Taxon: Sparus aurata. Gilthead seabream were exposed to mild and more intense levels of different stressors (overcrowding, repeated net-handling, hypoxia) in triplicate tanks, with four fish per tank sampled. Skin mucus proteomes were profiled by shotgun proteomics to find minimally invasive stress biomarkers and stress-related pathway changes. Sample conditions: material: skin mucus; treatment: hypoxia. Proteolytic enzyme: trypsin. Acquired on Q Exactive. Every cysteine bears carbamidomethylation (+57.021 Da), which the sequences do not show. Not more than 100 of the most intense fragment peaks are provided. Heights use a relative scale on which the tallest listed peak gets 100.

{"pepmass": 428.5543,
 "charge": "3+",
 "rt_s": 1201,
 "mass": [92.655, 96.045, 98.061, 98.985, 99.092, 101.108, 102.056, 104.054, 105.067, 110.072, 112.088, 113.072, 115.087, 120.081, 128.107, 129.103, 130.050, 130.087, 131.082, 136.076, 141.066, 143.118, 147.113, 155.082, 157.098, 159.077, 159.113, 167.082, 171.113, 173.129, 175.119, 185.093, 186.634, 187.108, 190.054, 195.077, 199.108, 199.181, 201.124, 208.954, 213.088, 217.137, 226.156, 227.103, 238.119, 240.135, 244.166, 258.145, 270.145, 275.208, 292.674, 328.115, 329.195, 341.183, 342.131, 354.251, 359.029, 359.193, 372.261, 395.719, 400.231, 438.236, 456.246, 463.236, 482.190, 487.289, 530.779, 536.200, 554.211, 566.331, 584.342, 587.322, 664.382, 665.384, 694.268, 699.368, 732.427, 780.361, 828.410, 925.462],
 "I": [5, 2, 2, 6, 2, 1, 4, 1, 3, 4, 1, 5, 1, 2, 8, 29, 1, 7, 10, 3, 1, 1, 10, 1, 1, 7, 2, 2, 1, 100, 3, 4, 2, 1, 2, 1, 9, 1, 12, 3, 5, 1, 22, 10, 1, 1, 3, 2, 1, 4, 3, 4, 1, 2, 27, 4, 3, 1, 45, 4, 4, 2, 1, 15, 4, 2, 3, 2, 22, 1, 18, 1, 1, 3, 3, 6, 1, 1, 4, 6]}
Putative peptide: SIGTPEDPDPKK
Chance of being right: 0.99
Modified residues: none
Calculated monoisotopic mass: 1282.6405 Da
Intensity explained: 80%
Species: Sparus aurata
Order taken from the database: S1-I2
Peak identities: 147.113 is y1, 275.208 is y2, 372.261 is y3, 186.634 is y3++, 487.289 is y4, 584.342 is y5, 292.674 is y5++, 699.368 is y6, 828.410 is y7, 925.462 is y8, 463.236 is y8++, 201.124 is b2, 258.145 is b3, 359.193 is b4, 456.246 is b5, 129.103 is y1-H2O, 130.087 is y1-NH3, 354.251 is y3-H2O, 566.331 is y5-H2O, 240.135 is b3-H2O, 341.183 is b4-H2O, 438.236 is b5-H2O, 173.129 is a2, 131.082 is int GT-CO, 141.066 is int GT-H2O, 143.118 is int IG-CO, 159.077 is int GT, 171.113 is int IG, 185.093 is int DP-CO, 199.108 is int TP, 213.088 is int DP, 226.156 is int PK, 227.103 is int PE, 328.115 is int DPD, 342.131 is int PED, 554.211 is int PEDPD, 101.108 is immonium K, 102.056 is immonium E